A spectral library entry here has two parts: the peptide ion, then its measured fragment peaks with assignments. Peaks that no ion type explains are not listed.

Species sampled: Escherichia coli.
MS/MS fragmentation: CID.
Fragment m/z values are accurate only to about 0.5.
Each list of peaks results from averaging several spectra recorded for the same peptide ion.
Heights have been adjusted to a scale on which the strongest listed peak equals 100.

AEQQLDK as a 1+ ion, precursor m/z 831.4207
813.30 | 46 (p-H2O)
685.30 | 57 (b6)
667.30 | 16 (b6-H2O)
632.40 | 6 (y5 isotope)
631.30 | 59 (y5)
615.30 | 10 (y5-NH3 isotope)
614.40 | 100 (y5-NH3)
613.40 | 43 (y5-H2O)
571.30 | 6 (b5 isotope)
570.30 | 66 (b5)
504.30 | 4 (y4 isotope)
503.30 | 20 (y4)
485.30 | 30 (y4-H2O)
458.30 | 5 (b4 isotope)
457.20 | 28 (b4)
375.30 | 20 (y3)
Assignment confidence: 99%

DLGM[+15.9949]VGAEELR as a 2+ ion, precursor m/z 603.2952
978.50 | 5 (y9 isotope)
977.50 | 20 (y9)
921.50 | 2 (y8 isotope)
920.50 | 4 (y8)
790.30 | 2 (b8 isotope)
789.30 | 4 (b8)
774.50 | 11 (y7 isotope)
773.40 | 42 (y7)
771.40 | 2 (b8-H2O)
675.40 | 20 (y6 isotope)
674.40 | 100 (y6)
660.20 | 6 (b7)
656.40 | 2 (y6-H2O)
643.50 | 1 (b7-H2O isotope)
642.40 | 3 (b7-H2O)
618.30 | 2 (y5 isotope)
617.30 | 9 (y5)
594.20 | 17 (p-H2O++)
590.10 | 3 (b6 isotope)
589.20 | 6 (b6)
571.30 | 14 (b6-H2O)
547.30 | 3 (y4 isotope)
546.20 | 19 (y4)
533.20 | 5 (b5 isotope)
532.20 | 37 (b5)
515.20 | 2 (b5-H2O isotope)
514.20 | 6 (b5-H2O)
504.20 | 8 (a5)
489.30 | 24 (y9++)
460.80 | 5 (y8++)
434.30 | 2 (b4 isotope)
433.20 | 16 (b4)
418.20 | 2 (y3 isotope)
417.30 | 8 (y3)
415.30 | 2 (b4-H2O)
288.30 | 6 (y2)
286.20 | 3 (b3)
229.00 | 3 (b2)
201.10 | 4 (a2)
Assignment confidence: 99%

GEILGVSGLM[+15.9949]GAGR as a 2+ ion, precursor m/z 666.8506
1101.20 | 20 (b12)
1033.20 | 15 (y11)
973.20 | 16 (b10)
955.40 | 4 (b10-H2O)
921.30 | 18 (y10 isotope)
920.30 | 52 (y10)
864.30 | 7 (y9 isotope)
863.40 | 16 (y9)
826.20 | 15 (b9)
765.20 | 36 (y8 isotope)
764.20 | 100 (y8)
746.10 | 5 (y8-H2O)
677.20 | 3 (y7)
656.30 | 16 (b7)
638.20 | 13 (b7-H2O or y13++)
621.30 | 4 (y6 isotope)
620.30 | 9 (y6)
569.10 | 28 (b6)
552.30 | 4 (b6-H2O isotope)
551.20 | 11 (b6-H2O)
541.10 | 10 (a6)
517.20 | 19 (y11++)
507.20 | 22 (y5)
470.00 | 5 (b5)
414.00 | 4 (b4 isotope)
413.00 | 10 (b4)
300.00 | 7 (b3)
232.10 | 7 (y2)
Assignment confidence: 99%

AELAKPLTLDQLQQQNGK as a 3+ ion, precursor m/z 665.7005
1421.70 | 7 (b13)
1293.60 | 14 (b12)
1180.70 | 11 (b11)
1052.60 | 11 (b10)
938.50 | 7 (b9 isotope)
937.60 | 18 (b9)
925.10 | 23 (b17++)
898.30 | 56 (y16++)
896.90 | 58 (b16++)
839.40 | 47 (b15++)
830.40 | 8 (b15-H2O++)
825.70 | 9 (b8 isotope)
824.60 | 17 (b8)
816.50 | 13 (y7 isotope)
815.50 | 21 (y7)
806.40 | 12 (y14++ or b8-H2O)
798.40 | 12 (y7-NH3)
775.50 | 50 (b14++)
766.70 | 14 (b14-H2O++)
742.20 | 13 (y13++)
723.50 | 10 (b7)
711.70 | 60 (b13++)
703.40 | 31 (y6 isotope)
702.40 | 97 (y6)
647.40 | 100 (b12++)
638.60 | 28 (b12-H2O++)
599.10 | 8 (y16+++)
590.80 | 38 (b11++)
575.40 | 17 (y5 isotope)
574.30 | 69 (y5)
556.30 | 8 (y5-H2O)
529.90 | 15 (y9++)
526.90 | 14 (b10++)
472.40 | 10 (y8++)
447.20 | 8 (y4 isotope)
446.30 | 42 (y4)
429.20 | 20 (y4-NH3)
428.40 | 9 (y4-H2O)
408.40 | 11 (y7++)
385.20 | 9 (b4)
318.20 | 27 (y3)
301.10 | 11 (y3-NH3)
204.00 | 7 (y2)
Assignment confidence: 99%